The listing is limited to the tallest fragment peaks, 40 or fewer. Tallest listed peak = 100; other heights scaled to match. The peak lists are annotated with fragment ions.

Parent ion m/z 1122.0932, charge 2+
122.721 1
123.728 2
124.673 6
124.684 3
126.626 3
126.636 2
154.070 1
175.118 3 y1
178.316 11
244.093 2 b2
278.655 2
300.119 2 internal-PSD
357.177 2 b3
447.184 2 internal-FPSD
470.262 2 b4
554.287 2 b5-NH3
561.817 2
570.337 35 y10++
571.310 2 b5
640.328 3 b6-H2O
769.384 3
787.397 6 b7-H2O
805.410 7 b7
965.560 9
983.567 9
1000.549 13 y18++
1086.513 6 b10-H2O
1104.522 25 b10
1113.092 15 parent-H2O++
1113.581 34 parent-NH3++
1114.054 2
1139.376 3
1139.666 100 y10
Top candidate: QDLLTSFPSDPPSAFVPLRR (confidence 90%)
Elemental formula: C102H159N27O30 | Calculated monoisotopic mass: 2242.1746 Da | Explained intensity: 81% | Backbone bonds with an ion: 7 of 19 | Precursor neutral mass: 2242.172 Da | Residues whose order the peaks leave open: Q1-D2, S6-F7, P8-D10, P11-R19

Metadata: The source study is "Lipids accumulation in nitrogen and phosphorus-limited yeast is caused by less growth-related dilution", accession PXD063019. Species in the dataset: Yarrowia lipolytica and Rhodotorula toruloides. Experimental condition: strain: IFO0880; material: cells; method: label-free data-dependent acquisition, Orbitrap Fusion Lumos. The protein sample was treated with trypsin for digestion. Fragmentation technique: HCD.